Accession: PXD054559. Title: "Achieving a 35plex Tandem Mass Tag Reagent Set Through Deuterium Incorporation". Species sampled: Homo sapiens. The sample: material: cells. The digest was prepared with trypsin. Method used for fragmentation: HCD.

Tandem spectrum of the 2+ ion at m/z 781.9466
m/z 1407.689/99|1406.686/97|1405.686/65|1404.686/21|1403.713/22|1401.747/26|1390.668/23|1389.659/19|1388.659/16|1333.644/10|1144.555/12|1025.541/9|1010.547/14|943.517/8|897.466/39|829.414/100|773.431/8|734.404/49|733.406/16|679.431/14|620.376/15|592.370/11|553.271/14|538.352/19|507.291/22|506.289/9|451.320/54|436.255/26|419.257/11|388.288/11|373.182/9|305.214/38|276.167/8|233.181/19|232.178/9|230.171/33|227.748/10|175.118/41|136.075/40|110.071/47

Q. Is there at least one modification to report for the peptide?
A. Yes. Modification(s): a TMTpro tag on the N-terminus and a TMTpro tag on K8.

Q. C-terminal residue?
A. It is lysine (K).

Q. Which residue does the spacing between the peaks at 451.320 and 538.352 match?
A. The gap equals 87.032 and corresponds to serine (S), which has a residue mass of 87.032.

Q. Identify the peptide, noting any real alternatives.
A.
#1 (+304.21)-MALNYQSK(+304.21)	high, 99%

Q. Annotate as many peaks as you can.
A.
mz,ion
451.320,y1
136.075,Y immonium
305.214,whole tag
436.255,b1
507.291,b2
538.352,y2
620.376,b3
1025.541,b6
773.431,parent-NH3^2
943.517,y5

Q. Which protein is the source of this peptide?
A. Phospholipid-transporting ATPase IH (ATP11A, P98196), residues 275 to 282.

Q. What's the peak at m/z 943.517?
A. What appears at m/z 943.517 is y5, namely the last 5 residues (NYQSK), charge 1+.

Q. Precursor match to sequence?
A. Error in ppm: +0.2 (calculated m/z 781.9464).